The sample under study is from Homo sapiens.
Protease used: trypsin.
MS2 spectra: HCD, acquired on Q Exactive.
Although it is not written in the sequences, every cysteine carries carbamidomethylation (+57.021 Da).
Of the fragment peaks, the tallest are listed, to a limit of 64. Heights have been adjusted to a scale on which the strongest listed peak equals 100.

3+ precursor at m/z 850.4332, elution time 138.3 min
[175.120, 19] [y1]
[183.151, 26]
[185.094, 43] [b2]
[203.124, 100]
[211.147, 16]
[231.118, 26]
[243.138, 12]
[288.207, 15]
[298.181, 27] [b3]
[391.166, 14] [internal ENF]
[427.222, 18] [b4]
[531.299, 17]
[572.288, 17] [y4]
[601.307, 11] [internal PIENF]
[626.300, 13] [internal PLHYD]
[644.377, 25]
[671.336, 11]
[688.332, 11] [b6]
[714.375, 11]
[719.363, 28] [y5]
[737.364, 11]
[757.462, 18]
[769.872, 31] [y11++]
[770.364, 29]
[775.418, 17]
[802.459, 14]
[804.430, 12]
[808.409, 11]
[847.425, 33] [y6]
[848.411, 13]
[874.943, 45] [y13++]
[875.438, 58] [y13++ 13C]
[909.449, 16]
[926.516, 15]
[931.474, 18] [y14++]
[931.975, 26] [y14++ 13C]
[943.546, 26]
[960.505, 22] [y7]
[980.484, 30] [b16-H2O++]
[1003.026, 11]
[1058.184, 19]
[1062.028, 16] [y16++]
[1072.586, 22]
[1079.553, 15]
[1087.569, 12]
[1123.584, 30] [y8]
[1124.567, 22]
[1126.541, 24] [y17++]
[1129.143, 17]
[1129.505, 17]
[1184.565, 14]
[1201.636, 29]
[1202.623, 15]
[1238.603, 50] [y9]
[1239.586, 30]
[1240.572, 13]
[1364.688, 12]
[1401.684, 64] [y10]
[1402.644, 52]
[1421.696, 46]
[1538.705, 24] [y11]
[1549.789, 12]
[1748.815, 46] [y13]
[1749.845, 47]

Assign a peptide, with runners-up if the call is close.
* SPIENFLPLHYDYLQFAYYR (near certain)

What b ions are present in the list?
b2, b3, b4 and b6.

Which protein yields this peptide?
Prolyl 3-hydroxylase 2 (P3H2, Q8IVL5), residues 299 to 318.